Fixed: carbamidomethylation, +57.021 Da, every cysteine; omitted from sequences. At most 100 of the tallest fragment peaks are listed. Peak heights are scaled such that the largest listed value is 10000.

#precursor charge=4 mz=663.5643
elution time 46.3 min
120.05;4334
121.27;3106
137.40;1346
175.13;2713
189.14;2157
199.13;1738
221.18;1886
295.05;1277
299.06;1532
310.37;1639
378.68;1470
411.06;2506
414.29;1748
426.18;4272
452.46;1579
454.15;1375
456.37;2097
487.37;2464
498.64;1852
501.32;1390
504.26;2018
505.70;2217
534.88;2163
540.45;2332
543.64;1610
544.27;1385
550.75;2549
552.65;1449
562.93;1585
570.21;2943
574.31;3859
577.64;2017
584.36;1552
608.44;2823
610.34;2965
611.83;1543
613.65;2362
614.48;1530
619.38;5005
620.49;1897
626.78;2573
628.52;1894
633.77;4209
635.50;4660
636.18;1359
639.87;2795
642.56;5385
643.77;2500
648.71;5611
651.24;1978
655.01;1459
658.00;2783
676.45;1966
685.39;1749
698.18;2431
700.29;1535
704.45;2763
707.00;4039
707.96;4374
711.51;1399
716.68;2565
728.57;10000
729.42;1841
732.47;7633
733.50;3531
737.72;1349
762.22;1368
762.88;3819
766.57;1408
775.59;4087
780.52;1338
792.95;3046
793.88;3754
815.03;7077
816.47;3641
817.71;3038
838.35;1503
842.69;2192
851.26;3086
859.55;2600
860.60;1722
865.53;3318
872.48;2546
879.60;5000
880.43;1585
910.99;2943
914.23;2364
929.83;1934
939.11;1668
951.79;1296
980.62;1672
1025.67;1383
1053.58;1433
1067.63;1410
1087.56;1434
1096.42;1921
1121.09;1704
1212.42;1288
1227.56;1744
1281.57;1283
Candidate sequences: not identified

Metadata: The sample was taken from Methylorubrum extorquens PA1. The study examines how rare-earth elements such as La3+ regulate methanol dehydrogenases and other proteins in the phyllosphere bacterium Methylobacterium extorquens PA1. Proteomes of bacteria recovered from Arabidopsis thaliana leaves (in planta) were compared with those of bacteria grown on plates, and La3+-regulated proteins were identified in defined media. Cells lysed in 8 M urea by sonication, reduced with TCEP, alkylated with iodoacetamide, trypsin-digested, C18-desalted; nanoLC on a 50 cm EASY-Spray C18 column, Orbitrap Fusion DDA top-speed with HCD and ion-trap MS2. Recorded for this sample: strain: PA1; material: bacterial cells. Digest: trypsin. The instrument in this experiment was Orbitrap Fusion; ions were fragmented by HCD. Fragments were measured at unit resolution, so match them within 0.5 m/z.